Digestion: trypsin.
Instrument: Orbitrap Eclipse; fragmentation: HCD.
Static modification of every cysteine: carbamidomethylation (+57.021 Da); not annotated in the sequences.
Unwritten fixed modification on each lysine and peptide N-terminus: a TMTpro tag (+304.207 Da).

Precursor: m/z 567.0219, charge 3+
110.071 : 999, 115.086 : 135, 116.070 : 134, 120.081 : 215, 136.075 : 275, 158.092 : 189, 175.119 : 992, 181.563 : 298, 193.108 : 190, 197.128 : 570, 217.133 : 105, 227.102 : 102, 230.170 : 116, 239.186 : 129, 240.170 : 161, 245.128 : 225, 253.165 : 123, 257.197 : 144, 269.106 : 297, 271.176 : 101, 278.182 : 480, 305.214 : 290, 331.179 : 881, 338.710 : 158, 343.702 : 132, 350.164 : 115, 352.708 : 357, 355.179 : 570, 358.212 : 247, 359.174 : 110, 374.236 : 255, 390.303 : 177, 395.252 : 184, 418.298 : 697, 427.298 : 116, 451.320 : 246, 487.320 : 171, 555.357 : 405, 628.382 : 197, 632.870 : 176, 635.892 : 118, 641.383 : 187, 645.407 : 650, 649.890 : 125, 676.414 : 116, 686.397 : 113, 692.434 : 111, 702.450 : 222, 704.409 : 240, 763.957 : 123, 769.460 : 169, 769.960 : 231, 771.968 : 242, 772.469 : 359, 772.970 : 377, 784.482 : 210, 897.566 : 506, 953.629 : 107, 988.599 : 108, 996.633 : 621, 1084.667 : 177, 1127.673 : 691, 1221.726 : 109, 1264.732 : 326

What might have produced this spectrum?
LHMVLRPFLLR
Confidence: 99%

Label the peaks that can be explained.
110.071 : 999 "H immonium", 115.086 : 135 "unassigned", 116.070 : 134 "unassigned", 120.081 : 215 "F immonium", 136.075 : 275 "unassigned", 158.092 : 189 "y1-NH3", 175.119 : 992 "y1", 181.563 : 298 "unassigned", 193.108 : 190 "unassigned", 197.128 : 570 "unassigned", 217.133 : 105 "int(PF-CO)", 227.102 : 102 "unassigned", 230.170 : 116 "unassigned", 239.186 : 129 "unassigned", 240.170 : 161 "unassigned", 245.128 : 225 "int(PF)", 253.165 : 123 "unassigned", 257.197 : 144 "unassigned", 269.106 : 297 "int(HM)", 271.176 : 101 "y2-NH3", 278.182 : 480 "b2++", 305.214 : 290 "whole tag", 331.179 : 881 "unassigned", 338.710 : 158 "unassigned", 343.702 : 132 "b3++", 350.164 : 115 "unassigned", 352.708 : 357 "unassigned", 355.179 : 570 "unassigned", 358.212 : 247 "int(PFL)", 359.174 : 110 "unassigned", 374.236 : 255 "unassigned", 390.303 : 177 "a1", 395.252 : 184 "unassigned", 418.298 : 697 "b1", 427.298 : 116 "unassigned", 451.320 : 246 "unassigned", 487.320 : 171 "unassigned", 555.357 : 405 "b2", 628.382 : 197 "y5-NH3", 632.870 : 176 "y10-NH3++", 635.892 : 118 "unassigned", 641.383 : 187 "y10++", 645.407 : 650 "y5", 649.890 : 125 "b8++", 676.414 : 116 "unassigned", 686.397 : 113 "b3", 692.434 : 111 "unassigned", 702.450 : 222 "unassigned", 704.409 : 240 "unassigned", 763.957 : 123 "unassigned", 769.460 : 169 "unassigned", 769.960 : 231 "unassigned", 771.968 : 242 "unassigned", 772.469 : 359 "unassigned", 772.970 : 377 "unassigned", 784.482 : 210 "y6-NH3", 897.566 : 506 "y7-NH3", 953.629 : 107 "unassigned", 988.599 : 108 "unassigned", 996.633 : 621 "y8-NH3", 1084.667 : 177 "unassigned", 1127.673 : 691 "y9-NH3", 1221.726 : 109 "unassigned", 1264.732 : 326 "y10-NH3"